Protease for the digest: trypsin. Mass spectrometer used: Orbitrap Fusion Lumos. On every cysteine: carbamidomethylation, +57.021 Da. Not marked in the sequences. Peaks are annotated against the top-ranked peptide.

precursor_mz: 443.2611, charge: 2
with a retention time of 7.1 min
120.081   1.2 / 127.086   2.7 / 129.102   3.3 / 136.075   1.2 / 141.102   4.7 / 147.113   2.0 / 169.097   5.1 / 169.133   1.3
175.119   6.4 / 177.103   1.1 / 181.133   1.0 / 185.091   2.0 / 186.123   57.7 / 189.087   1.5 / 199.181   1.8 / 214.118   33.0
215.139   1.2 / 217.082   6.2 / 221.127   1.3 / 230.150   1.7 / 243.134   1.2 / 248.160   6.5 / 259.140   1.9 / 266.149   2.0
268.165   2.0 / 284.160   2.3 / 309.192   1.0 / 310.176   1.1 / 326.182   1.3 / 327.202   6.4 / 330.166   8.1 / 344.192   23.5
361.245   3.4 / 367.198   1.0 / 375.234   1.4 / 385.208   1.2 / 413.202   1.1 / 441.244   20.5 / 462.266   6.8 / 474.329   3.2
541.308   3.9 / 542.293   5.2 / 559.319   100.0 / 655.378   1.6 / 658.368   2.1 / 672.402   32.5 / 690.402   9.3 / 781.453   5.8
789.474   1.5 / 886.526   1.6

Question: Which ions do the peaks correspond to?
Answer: y5 at 559.319, a2 at 186.123, b2 at 214.118, y6 at 672.402, y4 at 462.266, b3 at 327.202, y1 at 175.119, y5-NH3 at 542.293, y5-H2O at 541.308, int PSV at 284.160, int PSV-H2O at 266.149, int PS at 185.091, y2-NH3 at 259.140, y6-NH3 at 655.378, y3 at 375.234, int PSVT at 385.208, b3-NH3 at 310.176, b3-H2O at 309.192

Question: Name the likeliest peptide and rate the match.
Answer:
1. NVIPSVTR (very high)